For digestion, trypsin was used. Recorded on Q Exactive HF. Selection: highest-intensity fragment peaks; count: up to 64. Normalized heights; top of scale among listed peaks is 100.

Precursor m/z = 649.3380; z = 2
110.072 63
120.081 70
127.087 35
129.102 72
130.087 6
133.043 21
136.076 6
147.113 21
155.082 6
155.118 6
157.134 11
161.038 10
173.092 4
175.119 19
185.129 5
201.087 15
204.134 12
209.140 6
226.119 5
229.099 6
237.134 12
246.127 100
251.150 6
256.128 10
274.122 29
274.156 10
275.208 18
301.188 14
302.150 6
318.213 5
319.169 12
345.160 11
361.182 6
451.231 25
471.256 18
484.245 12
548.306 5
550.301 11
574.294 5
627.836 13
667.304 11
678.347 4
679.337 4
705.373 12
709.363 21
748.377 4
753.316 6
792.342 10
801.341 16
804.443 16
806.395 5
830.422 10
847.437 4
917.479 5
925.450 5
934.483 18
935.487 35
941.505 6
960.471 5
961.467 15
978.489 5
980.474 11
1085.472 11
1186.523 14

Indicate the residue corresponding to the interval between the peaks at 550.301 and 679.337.
Peak-to-peak difference 129.036; matches glutamate (E), residue mass 129.043.

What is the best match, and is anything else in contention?
- AEIHVESVDK[Carbamyl]K [0.85]

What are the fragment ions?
{"H immonium": 110.072, "y1-H2O": 129.102, "y1-NH3": 130.087, "y1": 147.113, "a2": 173.092, "b2": 201.087, "y2-NH3": 301.188, "y2": 318.213, "b4": 451.231, "y8-NH3++": 484.245, "b5": 550.301, "b6": 679.337, "y6": 748.377, "y7-NH3": 830.422, "y7": 847.437, "b9": 980.474}

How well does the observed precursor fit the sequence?
The m/z calculates to 649.3410, so the error is -4.6 ppm.

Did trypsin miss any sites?
No.

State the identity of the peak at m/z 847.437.
It is y7 at m/z 847.437: the last 7 residues (VESVDKK), charge 1+.

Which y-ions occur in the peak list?
y1, y2, y6 and y7.